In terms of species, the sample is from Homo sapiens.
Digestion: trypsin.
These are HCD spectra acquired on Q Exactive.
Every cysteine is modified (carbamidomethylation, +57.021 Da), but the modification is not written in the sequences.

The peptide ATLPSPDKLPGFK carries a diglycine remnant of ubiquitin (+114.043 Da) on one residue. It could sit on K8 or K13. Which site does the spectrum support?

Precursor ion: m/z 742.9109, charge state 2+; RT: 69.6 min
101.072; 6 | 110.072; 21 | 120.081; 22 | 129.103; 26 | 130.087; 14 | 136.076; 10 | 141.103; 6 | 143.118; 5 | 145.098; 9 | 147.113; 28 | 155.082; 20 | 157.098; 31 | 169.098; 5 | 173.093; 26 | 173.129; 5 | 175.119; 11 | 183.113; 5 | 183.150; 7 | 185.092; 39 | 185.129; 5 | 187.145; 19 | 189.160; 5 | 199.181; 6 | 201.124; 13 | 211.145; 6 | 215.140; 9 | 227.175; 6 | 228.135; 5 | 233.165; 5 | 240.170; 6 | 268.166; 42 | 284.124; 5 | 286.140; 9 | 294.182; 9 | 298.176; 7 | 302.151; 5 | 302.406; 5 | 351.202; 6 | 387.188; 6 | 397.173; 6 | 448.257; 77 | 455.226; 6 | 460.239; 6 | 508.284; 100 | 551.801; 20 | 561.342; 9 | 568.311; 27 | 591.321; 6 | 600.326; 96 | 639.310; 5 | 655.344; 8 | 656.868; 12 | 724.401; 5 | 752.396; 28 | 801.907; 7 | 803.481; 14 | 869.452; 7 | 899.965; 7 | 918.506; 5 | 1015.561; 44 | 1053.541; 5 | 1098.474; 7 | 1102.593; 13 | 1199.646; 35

Modified at K8: ATLPSPDK[+114.0429]LPGFK. Agreement with y(1) at 147.113, y(2) at 294.182 and y(4) at 448.257 is found for K8 but not for K13.

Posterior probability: 99%
Fragment ions: F immonium 120.081 | y(1)-H2O 129.103 | y(1)-NH3 130.087 | a(2) 145.098 | y(1) 147.113 | b(2)-H2O 155.082 | PS-CO internal 157.098 | b(2) 173.093 | LP-CO internal 183.150 | PS internal 185.092 | TL-CO internal 187.145 | LP internal 211.145 | TL internal 215.140 | b(3)-H2O 268.166 | y(2) 294.182 | LPS internal 298.176 | PGF internal 302.151 | y(3) 351.202 | PSPD internal 397.173 | y(4) 448.257 | PDK[+114.0429] internal 455.226 | y(8) 2+ 508.284 | y(9) 2+ 551.801 | y(5) 561.342 | PDK[+114.0429]L internal 568.311 | y(10)-H2O 2+ 591.321 | y(10) 2+ 600.326 | PSPDK[+114.0429] internal 639.310 | y(11) 2+ 656.868 | PSPDK[+114.0429]L internal 752.396 | y(6) 803.481 | y(7) 918.506 | y(8) 1015.561 | y(9) 1102.593 | y(10) 1199.646